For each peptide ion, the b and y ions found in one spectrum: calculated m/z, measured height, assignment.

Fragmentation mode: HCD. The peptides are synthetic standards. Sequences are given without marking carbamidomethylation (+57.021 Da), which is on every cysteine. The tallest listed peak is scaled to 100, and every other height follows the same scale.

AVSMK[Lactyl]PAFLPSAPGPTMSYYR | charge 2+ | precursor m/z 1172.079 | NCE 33
171.11 -> 16 "b2",
175.12 -> 21 "y1",
258.14 -> 15 "b3",
589.30 -> 10 "b5",
1071.49 -> 40 "y9",
1326.61 -> 100 "y12",
1439.70 -> 22 "y13",
1754.86 -> 47 "y16",
1755.88 -> 42 "b17"

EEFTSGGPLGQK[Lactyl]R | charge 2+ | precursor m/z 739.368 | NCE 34
175.12 -> 16 "y1",
259.09 -> 42 "b2",
375.24 -> 9 "y2",
385.73 -> 9 "y6^2",
406.16 -> 10 "b3",
414.24 -> 5 "y7^2",
442.75 -> 2 "y8^2",
486.27 -> 5 "y9^2",
503.29 -> 9 "y3",
507.21 -> 2 "b4",
536.79 -> 2 "y10^2",
560.32 -> 51 "y4",
594.24 -> 1 "b5",
673.40 -> 7 "y5",
708.28 -> 1 "b7",
770.45 -> 52 "y6",
827.47 -> 46 "y7",
884.49 -> 89 "y8",
971.53 -> 100 "y9",
1072.57 -> 62 "y10",
1219.64 -> 22 "y11"

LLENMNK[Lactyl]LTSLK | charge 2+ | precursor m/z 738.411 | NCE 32
147.11 -> 48 "y1",
227.18 -> 100 "b2",
260.20 -> 20 "y2",
347.23 -> 62 "y3",
356.22 -> 18 "b3",
448.28 -> 57 "y4",
470.26 -> 9 "b4",
560.81 -> 1 "y9^2",
601.30 -> 43 "b5",
625.33 -> 3 "y10^2",
761.48 -> 20 "y6",
875.52 -> 92 "y7",
915.46 -> 5 "b7",
1006.56 -> 25 "y8",
1028.54 -> 13 "b8",
1120.60 -> 52 "y9",
1129.59 -> 1 "b9",
1249.65 -> 64 "y10",
1362.73 -> 5 "y11"

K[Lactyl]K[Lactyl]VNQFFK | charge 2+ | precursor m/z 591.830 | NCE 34
147.11 -> 38 "y1",
294.18 -> 39 "y2",
307.68 -> 5 "b4^2",
342.18 -> 15 "y5^2",
371.71 -> 6 "b5^2",
401.24 -> 46 "b2",
441.25 -> 25 "y3",
491.77 -> 2 "y7^2",
500.31 -> 26 "b3",
569.31 -> 8 "y4",
614.35 -> 8 "b4",
683.35 -> 37 "y5",
742.41 -> 22 "b5",
782.42 -> 100 "y6",
889.48 -> 8 "b6",
982.54 -> 45 "y7",
1036.55 -> 5 "b7"

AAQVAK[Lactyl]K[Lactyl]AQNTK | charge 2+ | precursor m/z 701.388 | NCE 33
143.08 -> 21 "b2",
147.11 -> 9 "y1",
248.16 -> 13 "y2",
271.14 -> 72 "b3",
362.20 -> 23 "y3",
370.21 -> 19 "b4",
441.25 -> 10 "b5",
481.27 -> 5 "y7^2",
490.26 -> 17 "y4",
516.79 -> 8 "y8^2",
561.30 -> 59 "y5",
641.36 -> 7 "b6",
761.42 -> 53 "y6",
841.48 -> 5 "b7",
961.53 -> 53 "y7",
1032.57 -> 100 "y8",
1131.64 -> 42 "y9",
1259.70 -> 4 "y10"

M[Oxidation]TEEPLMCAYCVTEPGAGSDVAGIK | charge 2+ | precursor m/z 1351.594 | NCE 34
249.09 -> 17 "b2",
378.13 -> 10 "b3",
487.32 -> 13 "y5",
507.18 -> 9 "b4",
746.40 -> 11 "y8",
817.44 -> 9 "y9",
971.52 -> 100 "y11",
1201.61 -> 25 "y13"

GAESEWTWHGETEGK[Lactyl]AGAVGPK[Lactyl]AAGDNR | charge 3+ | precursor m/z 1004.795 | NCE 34
129.07 -> 4 "b2",
175.12 -> 15 "y1",
289.16 -> 38 "y2",
345.14 -> 5 "b4",
450.73 -> 14 "y8^2",
461.21 -> 17 "y4",
479.24 -> 15 "y9^2",
532.25 -> 19 "y5",
603.28 -> 20 "y6",
803.40 -> 7 "y7",
900.45 -> 39 "y8",
957.47 -> 100 "y9",
1056.54 -> 28 "y10",
1084.45 -> 5 "b9",
1127.58 -> 8 "y11",
1184.60 -> 30 "y12",
1255.64 -> 22 "y13",
1500.60 -> 6 "b13"

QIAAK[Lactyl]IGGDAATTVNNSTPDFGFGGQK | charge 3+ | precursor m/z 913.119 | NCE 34
147.11 -> 5 "y1",
242.15 -> 13 "b2",
275.17 -> 2 "y2",
313.19 -> 11 "b3",
332.19 -> 7 "y3",
377.73 -> 1 "b7^2",
384.22 -> 16 "b4",
389.21 -> 24 "y4",
463.75 -> 5 "b9^2",
476.73 -> 8 "y9^2",
499.27 -> 7 "b10^2",
527.25 -> 1 "y10^2",
534.79 -> 4 "b11^2",
536.28 -> 11 "y5",
584.34 -> 21 "b5",
593.30 -> 25 "y6",
697.42 -> 15 "b6",
740.37 -> 35 "y7",
742.39 -> 3 "b15^2",
754.45 -> 3 "b7",
811.47 -> 1 "b8",
855.40 -> 9 "y8",
926.49 -> 9 "b9",
952.45 -> 100 "y9",
997.53 -> 8 "b10",
1053.50 -> 23 "y10",
1068.57 -> 7 "b11",
1140.53 -> 19 "y11",
1169.62 -> 2 "b12",
1254.57 -> 12 "y12",
1270.66 -> 1 "b13",
1368.62 -> 21 "y13",
1467.69 -> 4 "y14",
1568.73 -> 2 "y15",
1669.78 -> 1 "y16"

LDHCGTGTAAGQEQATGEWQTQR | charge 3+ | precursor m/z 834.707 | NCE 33
175.12 -> 44 "y1",
303.18 -> 12 "y2",
404.23 -> 27 "y3",
526.21 -> 9 "b4",
532.28 -> 22 "y4",
585.25 -> 10 "b12^2",
649.78 -> 18 "b13^2",
684.28 -> 12 "b6",
718.36 -> 44 "y5",
741.30 -> 14 "b7",
842.35 -> 13 "b8",
847.41 -> 23 "y6",
904.43 -> 90 "y7",
913.38 -> 29 "b9",
984.42 -> 36 "b10",
1005.47 -> 100 "y8",
1041.44 -> 15 "b11",
1076.51 -> 71 "y9",
1169.50 -> 23 "b12",
1204.57 -> 35 "y10",
1298.54 -> 23 "b13",
1333.61 -> 21 "y11"

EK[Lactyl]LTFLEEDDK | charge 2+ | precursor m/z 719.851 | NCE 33
147.11 -> 9 "y1",
262.14 -> 29 "y2",
330.17 -> 52 "b2",
377.17 -> 22 "y3",
443.25 -> 14 "b3",
506.21 -> 35 "y4",
544.30 -> 2 "b4",
635.25 -> 45 "y5",
748.34 -> 53 "y6",
895.40 -> 59 "y7",
996.45 -> 100 "y8",
1109.54 -> 77 "y9",
1309.65 -> 1 "y10"

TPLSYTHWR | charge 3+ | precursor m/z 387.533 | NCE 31
175.12 -> 33 "y1",
199.11 -> 18 "b2",
249.63 -> 23 "y3^2",
300.16 -> 24 "y4^2",
312.19 -> 3 "b3",
361.20 -> 49 "y2",
381.69 -> 22 "y5^2",
399.22 -> 6 "b4",
425.20 -> 100 "y6^2",
481.75 -> 74 "y7^2",
493.74 -> 1 "b8^2",
498.26 -> 40 "y3",
530.27 -> 22 "y8^2",
562.29 -> 1 "b5",
599.30 -> 52 "y4",
762.37 -> 28 "y5",
849.40 -> 73 "y6",
962.48 -> 23 "y7"

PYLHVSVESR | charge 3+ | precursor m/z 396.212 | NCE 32
175.12 -> 95 "y1",
196.10 -> 1 "y3^2",
245.63 -> 1 "y4^2",
256.14 -> 15 "b4^2",
261.12 -> 10 "b2",
262.15 -> 37 "y2",
305.67 -> 9 "b5^2",
338.68 -> 1 "y6^2",
349.19 -> 16 "b6^2",
374.21 -> 28 "b3",
391.19 -> 24 "y3",
407.21 -> 40 "y7^2",
463.76 -> 13 "y8^2",
490.26 -> 30 "y4",
511.27 -> 41 "b4",
545.29 -> 29 "y9^2",
577.29 -> 100 "y5",
676.36 -> 40 "y6",
697.37 -> 4 "b6",
796.44 -> 1 "b7",
813.42 -> 8 "y7",
925.48 -> 1 "b8"

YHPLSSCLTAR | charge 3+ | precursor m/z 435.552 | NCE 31
174.11 -> 4 "y3^2",
175.12 -> 65 "y1",
230.65 -> 2 "y4^2",
246.16 -> 25 "y2",
299.65 -> 5 "b5^2",
301.13 -> 58 "b2",
310.66 -> 7 "y5^2",
343.17 -> 4 "b6^2",
347.20 -> 100 "y3",
398.18 -> 2 "b3",
423.18 -> 2 "b7^2",
454.24 -> 2 "y8^2",
460.29 -> 71 "y4",
502.76 -> 1 "y9^2",
511.27 -> 11 "b4",
571.29 -> 1 "y10^2",
598.30 -> 9 "b5",
620.32 -> 17 "y5",
685.33 -> 9 "b6",
707.35 -> 3 "y6",
794.38 -> 5 "y7",
845.36 -> 7 "b7",
907.47 -> 1 "y8",
958.45 -> 1 "b8"